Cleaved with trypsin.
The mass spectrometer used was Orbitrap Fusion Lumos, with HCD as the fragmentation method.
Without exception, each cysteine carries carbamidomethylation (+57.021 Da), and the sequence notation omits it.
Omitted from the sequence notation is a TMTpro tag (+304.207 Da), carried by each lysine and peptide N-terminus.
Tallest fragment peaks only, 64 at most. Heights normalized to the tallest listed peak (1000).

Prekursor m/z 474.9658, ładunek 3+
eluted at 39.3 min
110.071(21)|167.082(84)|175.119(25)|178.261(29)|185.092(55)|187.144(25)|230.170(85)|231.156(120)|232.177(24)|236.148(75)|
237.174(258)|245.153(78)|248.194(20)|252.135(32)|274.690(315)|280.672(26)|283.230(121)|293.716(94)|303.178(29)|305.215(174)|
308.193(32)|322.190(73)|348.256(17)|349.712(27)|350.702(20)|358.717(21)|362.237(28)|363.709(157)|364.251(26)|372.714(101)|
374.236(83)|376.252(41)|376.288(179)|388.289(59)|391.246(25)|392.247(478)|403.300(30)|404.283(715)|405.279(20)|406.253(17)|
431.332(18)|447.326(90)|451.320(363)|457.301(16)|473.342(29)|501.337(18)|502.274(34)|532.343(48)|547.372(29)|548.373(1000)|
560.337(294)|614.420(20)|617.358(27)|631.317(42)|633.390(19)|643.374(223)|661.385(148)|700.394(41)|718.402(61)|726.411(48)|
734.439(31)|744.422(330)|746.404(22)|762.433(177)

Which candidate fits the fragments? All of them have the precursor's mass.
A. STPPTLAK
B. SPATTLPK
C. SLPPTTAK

Answer: B

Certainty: 0.98
Explained peaks: [(274.690, "y2 2+"), (305.215, "intact tag"), (364.251, "a1"), (392.247, "b1"), (451.320, "y1"), (532.343, "a3"), (548.373, "y2"), (560.337, "b3"), (633.390, "a4"), (643.374, "b4-H2O"), (661.385, "b4"), (734.439, "a5"), (744.422, "b5-H2O"), (762.433, "b5")]